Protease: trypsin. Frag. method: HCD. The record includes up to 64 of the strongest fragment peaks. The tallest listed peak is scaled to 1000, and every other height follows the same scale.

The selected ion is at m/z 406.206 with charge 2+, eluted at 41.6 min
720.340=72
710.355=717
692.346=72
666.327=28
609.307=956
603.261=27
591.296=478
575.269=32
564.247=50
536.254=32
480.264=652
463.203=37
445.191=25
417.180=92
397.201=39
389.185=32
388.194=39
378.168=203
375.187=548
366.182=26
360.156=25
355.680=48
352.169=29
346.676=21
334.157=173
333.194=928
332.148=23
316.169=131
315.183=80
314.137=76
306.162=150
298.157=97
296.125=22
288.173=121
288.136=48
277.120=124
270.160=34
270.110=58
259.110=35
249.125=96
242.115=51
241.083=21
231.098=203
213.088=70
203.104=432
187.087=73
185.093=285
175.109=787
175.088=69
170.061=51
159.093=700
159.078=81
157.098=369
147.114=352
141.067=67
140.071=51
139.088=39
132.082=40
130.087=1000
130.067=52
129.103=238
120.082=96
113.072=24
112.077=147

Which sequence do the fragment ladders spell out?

The precursor ion (m/z 406.206, charge 2+) has a neutral mass of 810.397 Da.

The y-ion series, read from the C-terminus, with a start of 19.018 (water plus a proton):
y1 147.114: +128.096 = K
y2 333.194: +186.080 = W
y3 480.264: +147.070 = F
y4 609.307: +129.043 = E
y5 710.355: +101.048 = T
Mass difference, last y ion to MH+: 101.05 = T

b series, N-terminal end first, starting from the mass of a proton (1.007):
b2 203.104: +202.097 = tentatively A + M, or T + T, order unknown
b3 332.148: +129.044 = E
Remainder from the last b ion to MH+ minus water: 461.25 = residues not identified by this step

Peptide match TTEFWK; calc. mass 810.391 Da.

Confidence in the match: 0.99
Explained peaks: 147.11 y1 | 333.19 y2 | 480.26 y3 | 609.31 y4 | 710.36 y5 | 355.68 y5^2+ | 203.10 b2 | 332.15 b3 | 129.10 y1-18 | 130.09 y1-17 | 315.18 y2-18 | 316.17 y2-17 | 591.30 y4-18 | 692.35 y5-18 | 346.68 y5-18^2+ | 185.09 b2-18 | 314.14 b3-18 | 175.11 a2 | 397.20 precursor-18^2+ | 213.09 int(TE-18) | 231.10 int(TE) | 249.13 int(EF-28) | 259.11 int(EF-18) | 277.12 int(EF) | 306.16 int(FW-28) | 334.16 int(FW) | 360.16 int(TEF-18) | 378.17 int(TEF) | 445.19 int(EFW-18) | 463.20 int(EFW) | 564.25 int(TEFW) | 120.08 F immonium | 159.09 W immonium